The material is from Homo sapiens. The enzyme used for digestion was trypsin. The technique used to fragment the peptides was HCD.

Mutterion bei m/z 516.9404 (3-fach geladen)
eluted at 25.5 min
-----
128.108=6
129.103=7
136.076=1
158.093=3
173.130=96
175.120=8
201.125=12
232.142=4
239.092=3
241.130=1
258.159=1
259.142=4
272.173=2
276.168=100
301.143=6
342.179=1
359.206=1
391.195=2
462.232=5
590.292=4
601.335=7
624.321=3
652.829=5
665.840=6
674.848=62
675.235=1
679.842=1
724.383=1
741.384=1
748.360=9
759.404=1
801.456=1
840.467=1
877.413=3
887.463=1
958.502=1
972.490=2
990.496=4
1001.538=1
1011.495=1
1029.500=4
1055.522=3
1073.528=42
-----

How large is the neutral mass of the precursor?
A neutral mass of 1547.799 Da follows from (m/z − 1.00728) × 3.

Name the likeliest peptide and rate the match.
TVTTRIEGTQADTR
Reliability: 99%

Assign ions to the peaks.
158.09 → y1-NH3
173.13 → a2
175.12 → y1
201.13 → b2
258.16 → y2-H2O
259.14 → y2-NH3
276.17 → y2
359.21 → int(TTR)
391.20 → y3
462.23 → y4
590.29 → y5
624.32 → y11^2
665.84 → y12-H2O^2
674.85 → y12^2
724.38 → y13^2
748.36 → y7
801.46 → b7
840.47 → b8-H2O
877.41 → y8
972.49 → y9-H2O
990.50 → y9

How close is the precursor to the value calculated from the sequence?
Computed m/z 516.9374, giving +5.8 ppm error.

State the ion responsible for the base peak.
Peak at m/z 276.168, assigned y2: the last 2 residues (TR), charge 1+.

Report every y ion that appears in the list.
y1, y2, y3, y4, y5, y7, y8, y9, y11, y12 and y13.

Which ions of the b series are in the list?
b2 and b7.